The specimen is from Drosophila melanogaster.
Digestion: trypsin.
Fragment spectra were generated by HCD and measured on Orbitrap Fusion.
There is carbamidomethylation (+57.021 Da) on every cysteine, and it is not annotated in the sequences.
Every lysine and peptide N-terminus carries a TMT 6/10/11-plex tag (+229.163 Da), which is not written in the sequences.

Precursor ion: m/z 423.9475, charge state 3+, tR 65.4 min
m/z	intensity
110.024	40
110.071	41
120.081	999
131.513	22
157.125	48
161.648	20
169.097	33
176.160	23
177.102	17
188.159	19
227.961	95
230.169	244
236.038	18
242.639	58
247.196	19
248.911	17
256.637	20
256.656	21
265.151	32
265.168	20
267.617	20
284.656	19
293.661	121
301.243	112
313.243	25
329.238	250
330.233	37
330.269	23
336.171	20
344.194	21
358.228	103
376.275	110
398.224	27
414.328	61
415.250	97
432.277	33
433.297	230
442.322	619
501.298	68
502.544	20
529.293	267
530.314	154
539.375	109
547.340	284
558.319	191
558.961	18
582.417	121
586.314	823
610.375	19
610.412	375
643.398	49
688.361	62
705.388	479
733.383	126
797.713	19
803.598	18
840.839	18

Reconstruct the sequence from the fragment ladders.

The precursor ion at m/z 423.9475 carries charge 3+, so its neutral mass is 1268.821 Da.

Here is the y series, read from the C-terminus and starting from water plus a proton (19.018):
y1 376.275: +357.257 = K(+229.16)
y2 433.297: +57.022 = G
y3 547.340: +114.043 = N
Subtract the last y ion from the whole peptide (MH+): 722.49 = a gap, left open

Series: b; read from: N-terminus; start: a proton (1.007):
b1 329.238: +328.231 = V with the terminal +229.16
b2 442.322: +113.084 = L/I
b3 539.375: +97.053 = P
b4 610.412: +71.037 = A

Given the precursor mass, the b ion at 610.412 and the y ion at 547.340 break bonds that are 113.08 apart: L/I

Assigned peptide VIPALNGK, theoretical mass 1268.822 Da. The mass differences alone cannot distinguish L from I.

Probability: 99%
Fragment assignments: 230.169 [tag ion], 301.243 [a1], 329.238 [b1], 376.275 [y1], 414.328 [a2], 433.297 [y2], 442.322 [b2], 530.314 [y3-NH3], 539.375 [b3], 547.340 [y3], 582.417 [a4], 610.412 [b4], 643.398 [y4-NH3]